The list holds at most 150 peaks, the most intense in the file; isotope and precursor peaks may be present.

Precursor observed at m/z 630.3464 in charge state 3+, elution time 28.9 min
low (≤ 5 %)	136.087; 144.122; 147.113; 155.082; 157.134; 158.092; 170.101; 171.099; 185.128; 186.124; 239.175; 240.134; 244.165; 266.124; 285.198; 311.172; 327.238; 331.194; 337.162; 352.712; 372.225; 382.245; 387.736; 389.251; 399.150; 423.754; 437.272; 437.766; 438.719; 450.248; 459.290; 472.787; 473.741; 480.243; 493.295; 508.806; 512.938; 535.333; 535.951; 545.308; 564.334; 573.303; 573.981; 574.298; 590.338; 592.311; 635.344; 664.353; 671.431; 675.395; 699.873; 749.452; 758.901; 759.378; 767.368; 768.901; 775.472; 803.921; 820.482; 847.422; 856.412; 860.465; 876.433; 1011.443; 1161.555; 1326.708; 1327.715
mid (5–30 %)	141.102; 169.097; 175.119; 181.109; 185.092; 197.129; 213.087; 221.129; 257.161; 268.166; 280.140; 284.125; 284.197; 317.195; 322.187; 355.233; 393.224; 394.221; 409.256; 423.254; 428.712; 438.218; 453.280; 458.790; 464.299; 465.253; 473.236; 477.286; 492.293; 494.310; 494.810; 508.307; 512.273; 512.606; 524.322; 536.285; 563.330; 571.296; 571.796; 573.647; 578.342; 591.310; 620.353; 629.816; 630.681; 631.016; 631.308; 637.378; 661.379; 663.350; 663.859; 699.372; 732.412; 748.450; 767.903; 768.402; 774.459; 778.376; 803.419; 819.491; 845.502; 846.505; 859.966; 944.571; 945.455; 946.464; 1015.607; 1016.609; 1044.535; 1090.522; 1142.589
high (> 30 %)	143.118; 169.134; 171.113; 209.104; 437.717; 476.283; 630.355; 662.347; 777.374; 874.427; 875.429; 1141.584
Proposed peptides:
  AVLAHAGKPVAPDAN[Deamidated]STLR - very high
Molecular formula: C82H137N25O26
Calculated mass: 1888.0167 Da
Share of listed intensity explained: 78%
Backbone bonds with an ion: 16 of 18
Taxon: Myxococcus xanthus
Precursor neutral mass: 1888.017 Da
Residues whose order the peaks leave open: A1-V2, T17-L18
Interpreted peaks: 141.102 (int AP-CO); 143.118 (a2); 144.122 (a2+i); 157.134 (int LA-CO); 158.092 (y1-NH3); 169.097 (int AP); 169.134 (int PV-CO); 170.101 (int AP+i); 171.113 (b2); 175.119 (y1); 181.109 (int AH-CO); 185.092 (int PD-CO); 185.128 (int LA); 186.124 (y3-H2O²⁺); 197.129 (int PV); 209.104 (int AH); 213.087 (int PD); 257.161 (int AGK); 266.124 (int HAG); 268.166 (int PVA); 280.140 (int AHA); 284.125 (int APD); 284.197 (b3); 285.198 (b3+i); 322.187 (int LAH); 327.238 (a4); 337.162 (int AHAG); 355.233 (b4); 372.225 (y3-NH3); 382.245 (int GKPV); 389.251 (y3); 393.224 (int LAHA); 394.221 (int HAGK); 399.150 (int PDAN[Deamidated]); 423.254 (b9²⁺); 423.754 (b9²⁺+i); 428.712 (y8-H2O²⁺); 437.717 (y8²⁺); 438.218 (y8²⁺+i); 438.719 (y8²⁺+2i); 464.299 (a5); 472.787 (b10²⁺); 473.236 (y9²⁺); 473.741 (y9²⁺+i); 476.283 (y4); 477.286 (y4+i); 480.243 (int PVAPD); 492.293 (b5); 493.295 (b5+i); 508.307 (b11²⁺); 508.806 (b11²⁺+i); 535.333 (a6); 535.951 (y16³⁺); 536.285 (y16³⁺+i); 563.330 (b6); 564.334 (b6+i); 571.296 (y11²⁺); 571.796 (y11²⁺+i); 573.303 (y5-H2O); 573.647 (y17³⁺); 573.981 (y17³⁺+i); 591.310 (y5); 592.311 (y5+i); 620.353 (b7); 635.344 (y12²⁺); 662.347 (y6); 663.350 (y6+i); 664.353 (y6+2i); 699.372 (y14²⁺); 699.873 (y14²⁺+i); 748.450 (b8); 749.452 (b8+i); 758.901 (y15-H2O²⁺); 767.903 (y15²⁺); 768.402 (y15²⁺+i); 768.901 (y15²⁺+2i); 777.374 (y7); 778.376 (y7+i); 803.419 (y16²⁺); 803.921 (y16²⁺+i); 845.502 (b9); 846.505 (b9+i); 856.412 (y8-H2O); 859.966 (y17²⁺); 860.465 (y17²⁺+i); 874.427 (y8); 875.429 (y8+i); 876.433 (y8+2i); 944.571 (b10); 1015.607 (b11); 1016.609 (b11+i); 1044.535 (y10); 1141.584 (y11); 1142.589 (y11+i); 1326.708 (y13); 1327.715 (y13+i)

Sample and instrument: Taxon: Myxococcus xanthus DK 1622. Recorded for this sample: strain: DK1622 derivative. The digest was prepared with trypsin. Instrument of acquisition: Q Exactive.